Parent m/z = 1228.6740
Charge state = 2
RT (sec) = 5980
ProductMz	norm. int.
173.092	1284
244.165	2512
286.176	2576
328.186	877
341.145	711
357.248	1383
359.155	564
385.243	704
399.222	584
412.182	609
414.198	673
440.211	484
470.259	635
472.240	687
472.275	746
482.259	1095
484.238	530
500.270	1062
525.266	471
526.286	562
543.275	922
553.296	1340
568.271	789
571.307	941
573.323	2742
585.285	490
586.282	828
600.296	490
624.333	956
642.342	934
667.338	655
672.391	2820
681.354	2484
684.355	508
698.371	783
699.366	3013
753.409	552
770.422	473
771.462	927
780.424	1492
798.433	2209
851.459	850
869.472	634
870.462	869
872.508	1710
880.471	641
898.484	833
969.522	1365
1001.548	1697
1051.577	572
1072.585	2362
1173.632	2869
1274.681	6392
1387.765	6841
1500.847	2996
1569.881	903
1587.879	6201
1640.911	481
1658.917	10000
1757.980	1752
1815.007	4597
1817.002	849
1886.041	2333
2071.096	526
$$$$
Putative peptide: TALVDAAGVASLLTTAETVVTDLPK [99%]
PTMs: none
Molecular formula: C108H186N26O38
Mass error: -3.5 ppm
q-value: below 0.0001
Fragment matches:
y2 +PK: 244.165
y3 +L: 357.248
y4 +D: 472.275
y5 +T: 573.323
y6 +V: 672.391
y7 +V: 771.462
y8 +T: 872.508
y9 +E: 1001.548
y10 +A: 1072.585
y11 +T: 1173.632
y12 +T: 1274.681
y13 +L: 1387.765
y14 +L: 1500.847
y15 +S: 1587.879
y16 +A: 1658.917
y17 +V: 1757.980
y18 +G: 1815.007
y19 +A: 1886.041
b2 +TA: 173.092
b3 +L: 286.176
b4 +V: 385.243
b5 +D: 500.270
b6 +A: 571.307
b7 +A: 642.342
b8 +G: 699.366
b9 +V: 798.433
b10 +A: 869.472
y15-H2O: 1569.881
y16-H2O: 1640.911
b5-H2O: 482.259
b6-H2O: 553.296
b7-H2O: 624.333
b8-H2O: 681.354
b9-H2O: 780.424
b10-H2O: 851.459
b12-H2O: 1051.577
int LVD: 328.186
int ALVD: 399.222

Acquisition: Material from Schistosoma mansoni was analysed. Dissected worm fragments were sonicated, denatured with RapiGest, reduced, alkylated and trypsin-digested; 700 ng of peptides per run were separated over a 90 min gradient on a Q Exactive HF in positive mode with Top16 DDA. Sample details: material: esophageal fragment of adult worm; time: adult, 45 days after mouse infection. Protein cleavage by trypsin. Instrument = Q Exactive HF.